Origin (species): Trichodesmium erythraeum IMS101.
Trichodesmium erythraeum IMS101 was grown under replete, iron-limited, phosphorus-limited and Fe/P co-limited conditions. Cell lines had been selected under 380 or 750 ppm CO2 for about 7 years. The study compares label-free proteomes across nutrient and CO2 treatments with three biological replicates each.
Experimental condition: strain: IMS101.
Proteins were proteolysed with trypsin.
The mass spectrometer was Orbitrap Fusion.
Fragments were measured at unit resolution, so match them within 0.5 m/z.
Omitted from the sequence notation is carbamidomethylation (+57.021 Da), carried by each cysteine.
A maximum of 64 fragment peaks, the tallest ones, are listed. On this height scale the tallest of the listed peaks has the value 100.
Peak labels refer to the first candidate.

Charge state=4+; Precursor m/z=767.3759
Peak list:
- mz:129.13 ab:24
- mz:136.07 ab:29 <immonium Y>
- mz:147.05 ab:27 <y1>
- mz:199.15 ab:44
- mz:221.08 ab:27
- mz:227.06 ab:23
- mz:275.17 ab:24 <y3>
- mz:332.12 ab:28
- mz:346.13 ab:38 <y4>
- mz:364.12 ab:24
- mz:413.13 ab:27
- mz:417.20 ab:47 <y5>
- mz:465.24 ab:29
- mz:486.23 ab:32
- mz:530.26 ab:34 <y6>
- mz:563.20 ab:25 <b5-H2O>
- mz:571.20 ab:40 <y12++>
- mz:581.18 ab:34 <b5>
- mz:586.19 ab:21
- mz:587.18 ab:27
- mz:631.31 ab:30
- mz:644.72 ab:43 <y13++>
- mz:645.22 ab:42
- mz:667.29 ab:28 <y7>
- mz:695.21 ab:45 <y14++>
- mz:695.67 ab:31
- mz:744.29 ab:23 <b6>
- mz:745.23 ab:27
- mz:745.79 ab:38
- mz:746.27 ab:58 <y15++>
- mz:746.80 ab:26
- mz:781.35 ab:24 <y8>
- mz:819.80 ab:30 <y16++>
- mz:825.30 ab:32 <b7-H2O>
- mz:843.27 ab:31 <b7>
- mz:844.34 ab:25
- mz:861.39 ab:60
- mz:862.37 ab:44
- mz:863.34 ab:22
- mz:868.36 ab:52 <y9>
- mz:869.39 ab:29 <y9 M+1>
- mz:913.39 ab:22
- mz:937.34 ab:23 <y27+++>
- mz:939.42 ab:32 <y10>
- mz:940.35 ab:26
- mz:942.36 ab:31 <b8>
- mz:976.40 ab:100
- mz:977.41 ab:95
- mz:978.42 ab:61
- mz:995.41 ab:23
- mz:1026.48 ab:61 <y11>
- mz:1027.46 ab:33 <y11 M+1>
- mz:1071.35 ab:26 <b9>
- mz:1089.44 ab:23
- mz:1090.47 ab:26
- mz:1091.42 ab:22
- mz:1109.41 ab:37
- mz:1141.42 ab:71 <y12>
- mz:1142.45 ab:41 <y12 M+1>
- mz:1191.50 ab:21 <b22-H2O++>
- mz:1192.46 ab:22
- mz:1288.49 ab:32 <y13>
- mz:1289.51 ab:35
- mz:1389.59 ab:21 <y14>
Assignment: EKDAHYVVESTGLFTTFDSASNHLAAGAK
ID confidence: high
Lower-ranked matches: n/a
Mods: none
Formula: C135H204N36O46
Intensity explained: 49%
Bond coverage: 21 of 28
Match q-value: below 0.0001
Source protein: Glyceraldehyde-3-phosphate dehydrogenase (Tery_2881, Q110M1)
Observed mass: 3065.474 Da
Residues whose order the peaks leave open: E1-K2, D3-H5, S10-L13, G27-A28